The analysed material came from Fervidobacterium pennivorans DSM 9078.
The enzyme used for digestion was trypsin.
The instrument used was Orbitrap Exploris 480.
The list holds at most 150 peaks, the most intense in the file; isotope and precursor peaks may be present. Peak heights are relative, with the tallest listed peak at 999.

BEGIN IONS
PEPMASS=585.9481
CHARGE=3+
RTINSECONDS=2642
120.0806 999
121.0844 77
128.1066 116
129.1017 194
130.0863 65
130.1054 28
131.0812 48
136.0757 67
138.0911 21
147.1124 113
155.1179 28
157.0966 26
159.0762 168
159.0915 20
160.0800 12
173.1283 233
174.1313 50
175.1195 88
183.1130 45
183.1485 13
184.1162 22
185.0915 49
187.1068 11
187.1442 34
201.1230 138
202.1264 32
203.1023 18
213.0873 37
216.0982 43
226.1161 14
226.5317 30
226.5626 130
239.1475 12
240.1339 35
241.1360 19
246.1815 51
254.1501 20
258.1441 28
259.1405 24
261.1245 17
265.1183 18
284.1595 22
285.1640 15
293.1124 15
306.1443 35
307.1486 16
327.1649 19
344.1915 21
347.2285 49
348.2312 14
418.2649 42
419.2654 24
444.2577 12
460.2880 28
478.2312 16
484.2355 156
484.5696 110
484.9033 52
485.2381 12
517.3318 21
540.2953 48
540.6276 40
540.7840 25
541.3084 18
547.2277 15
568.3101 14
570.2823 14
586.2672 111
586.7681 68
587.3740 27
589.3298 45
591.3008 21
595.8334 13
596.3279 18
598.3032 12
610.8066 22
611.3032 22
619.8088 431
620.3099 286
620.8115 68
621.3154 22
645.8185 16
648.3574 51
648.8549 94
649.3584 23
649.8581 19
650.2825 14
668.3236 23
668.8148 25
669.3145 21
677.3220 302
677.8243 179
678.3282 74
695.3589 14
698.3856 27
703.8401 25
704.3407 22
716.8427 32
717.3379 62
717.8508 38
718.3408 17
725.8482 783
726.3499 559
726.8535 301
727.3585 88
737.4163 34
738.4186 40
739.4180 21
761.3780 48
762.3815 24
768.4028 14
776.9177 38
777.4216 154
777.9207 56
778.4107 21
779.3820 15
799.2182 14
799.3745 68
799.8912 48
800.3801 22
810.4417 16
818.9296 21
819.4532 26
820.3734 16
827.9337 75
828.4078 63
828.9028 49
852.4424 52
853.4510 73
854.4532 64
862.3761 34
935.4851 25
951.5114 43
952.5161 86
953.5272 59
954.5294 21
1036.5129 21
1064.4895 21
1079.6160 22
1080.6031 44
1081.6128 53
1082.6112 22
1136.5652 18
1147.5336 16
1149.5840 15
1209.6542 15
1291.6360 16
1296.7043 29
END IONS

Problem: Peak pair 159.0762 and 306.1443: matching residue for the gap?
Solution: The step is 147.0681; phenylalanine (F) has residue mass 147.0684 and matches it.

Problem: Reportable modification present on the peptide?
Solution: No, nothing to report.

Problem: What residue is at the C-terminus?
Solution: R (arginine).

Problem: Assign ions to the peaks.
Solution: y1 +R 175.1195 | y4 +AIT 460.2880 | y5 +E 589.3298 | y7 +GD 761.3780 | y10^2+ +TYR 591.3008 | y11^2+ +G 619.8088 | y12^2+ +D 677.3220 | y13^2+ +P 725.8482 | y13^3+ 484.2355 | b2 +TG 159.0762 | b3 +F 306.1443 | y2-NH3 259.1405 | y11-H2O^2+ 610.8066 | y12-H2O^2+ 668.3236 | y12-NH3^2+ 668.8148 | y13-H2O^2+ 716.8427 | y13-NH3^2+ 717.3379 | a2 131.0812 | int PD-CO 185.0915 | int PD 213.0873 | int TY 265.1183 | immonium F 120.0806 | immonium Y 136.0757 | immonium F 13C 121.0844 | b2 13C 160.0800 | b3 13C 307.1486 | y13^3+ 13C 484.5696 | y13^3+ 13C2 484.9033 | y13^3+ 13C3 485.2381 | y11-H2O^2+ 13C 611.3032 | y11^2+ 13C 620.3099 | y11^2+ 13C2 620.8115 | y11^2+ 13C3 621.3154 | y12-NH3^2+ 13C 669.3145 | y12^2+ 13C 677.8243 | y12^2+ 13C2 678.3282 | y13^2+ 13C 726.3499 | y13^2+ 13C2 726.8535 | y13^2+ 13C3 727.3585 | y7 13C 762.3815

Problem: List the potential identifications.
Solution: TGFPDGTYRGDEAITR - very high